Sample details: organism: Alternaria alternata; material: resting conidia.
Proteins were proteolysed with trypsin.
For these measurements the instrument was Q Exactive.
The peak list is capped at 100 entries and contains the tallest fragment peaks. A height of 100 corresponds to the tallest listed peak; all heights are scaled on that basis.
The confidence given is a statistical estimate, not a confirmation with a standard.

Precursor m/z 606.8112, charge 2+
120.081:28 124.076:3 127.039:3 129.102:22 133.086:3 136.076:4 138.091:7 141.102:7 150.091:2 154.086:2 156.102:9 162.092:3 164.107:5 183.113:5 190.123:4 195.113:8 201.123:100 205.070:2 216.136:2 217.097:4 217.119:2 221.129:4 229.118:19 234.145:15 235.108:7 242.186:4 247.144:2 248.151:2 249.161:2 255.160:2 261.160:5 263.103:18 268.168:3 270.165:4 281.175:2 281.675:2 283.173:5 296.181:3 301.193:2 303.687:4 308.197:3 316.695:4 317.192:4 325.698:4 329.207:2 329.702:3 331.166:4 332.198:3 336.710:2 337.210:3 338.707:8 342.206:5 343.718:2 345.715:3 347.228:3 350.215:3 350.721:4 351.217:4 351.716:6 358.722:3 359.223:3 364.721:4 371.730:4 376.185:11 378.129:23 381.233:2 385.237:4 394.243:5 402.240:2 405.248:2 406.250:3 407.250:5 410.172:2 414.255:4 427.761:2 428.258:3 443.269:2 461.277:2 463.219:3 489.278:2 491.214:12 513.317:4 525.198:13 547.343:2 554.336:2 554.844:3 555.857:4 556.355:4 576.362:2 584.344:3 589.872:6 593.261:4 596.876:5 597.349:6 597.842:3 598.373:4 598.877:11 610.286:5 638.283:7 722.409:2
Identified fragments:
234.145	y2
347.228	y3
722.409	y6
229.118	b2
376.185	b3
491.214	b4
638.283	b5
216.136	y2-H2O
217.119	y2-NH3
201.123	a2
463.219	a4
610.286	a5
378.129	DFD internal
410.172	FDF internal
525.198	FDFD internal
120.081	immonium F
Leading candidate: DIFDFDLIKS
Reliability: very strong, 98%
Also possible: -
Theoretical neutral mass: 1211.6074 Da
Precursor mass error: +0.4 ppm
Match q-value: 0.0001
Neutral mass: 1211.608 Da
Peptide ends: one end was not made by the enzyme
Order not shown by the fragments: D1-I2, D6-L7, K9-S10